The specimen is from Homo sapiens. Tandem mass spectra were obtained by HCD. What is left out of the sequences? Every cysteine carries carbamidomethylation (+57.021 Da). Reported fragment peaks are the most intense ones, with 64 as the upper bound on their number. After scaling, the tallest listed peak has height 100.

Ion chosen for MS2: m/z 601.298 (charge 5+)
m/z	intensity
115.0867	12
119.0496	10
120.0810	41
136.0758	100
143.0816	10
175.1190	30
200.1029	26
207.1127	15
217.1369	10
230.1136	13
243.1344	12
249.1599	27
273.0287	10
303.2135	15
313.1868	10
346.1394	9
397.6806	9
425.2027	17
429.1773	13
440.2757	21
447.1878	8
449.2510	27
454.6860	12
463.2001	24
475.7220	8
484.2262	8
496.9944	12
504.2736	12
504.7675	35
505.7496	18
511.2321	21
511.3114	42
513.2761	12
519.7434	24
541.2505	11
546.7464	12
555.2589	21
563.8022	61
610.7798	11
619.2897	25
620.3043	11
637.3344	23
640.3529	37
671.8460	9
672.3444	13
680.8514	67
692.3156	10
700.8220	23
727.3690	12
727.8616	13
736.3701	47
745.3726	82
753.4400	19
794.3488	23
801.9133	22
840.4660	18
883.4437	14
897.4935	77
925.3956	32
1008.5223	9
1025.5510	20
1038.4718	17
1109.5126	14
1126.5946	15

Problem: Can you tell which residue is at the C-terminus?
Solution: R, arginine.

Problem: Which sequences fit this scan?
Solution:
* AANSHQGQMLAQYIESFTQGSIEAHKR [near certain, 99%]

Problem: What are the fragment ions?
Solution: y1 at 175.1190, y2 at 303.2135, y3 at 440.2757, y4 at 511.3114, y5 at 640.3529, y6 at 753.4400, y7 at 840.4660, y8 at 897.4935, y8++ at 449.2510, y9 at 1025.5510, y9++ at 513.2761, y10 at 1126.5946, y10++ at 563.8022, y11++ at 637.3344, y12++ at 680.8514, y13++ at 745.3726, y14++ at 801.9133, y15++ at 883.4437, b2 at 143.0816, b8 at 794.3488, b8++ at 397.6806, b9 at 925.3956, b9++ at 463.2001, b10 at 1038.4718, b10++ at 519.7434, b11 at 1109.5126, b11++ at 555.2589, b12++ at 619.2897, b13++ at 700.8220, y9-NH3 at 1008.5223, y9-H2O++ at 504.2736, y9-NH3++ at 504.7675, y12-H2O++ at 671.8460, y12-NH3++ at 672.3444, y13-H2O++ at 736.3701, b9-NH3++ at 454.6860, b10-NH3++ at 511.2321, b11-NH3++ at 546.7464, b12-NH3++ at 610.7798, b13-NH3++ at 692.3156, a2 at 115.0867, int. AQ at 200.1029, int. TQ at 230.1136, int. IE at 243.1344, int. LAQ at 313.1868, imm(F) at 120.0810, imm(Y) at 136.0758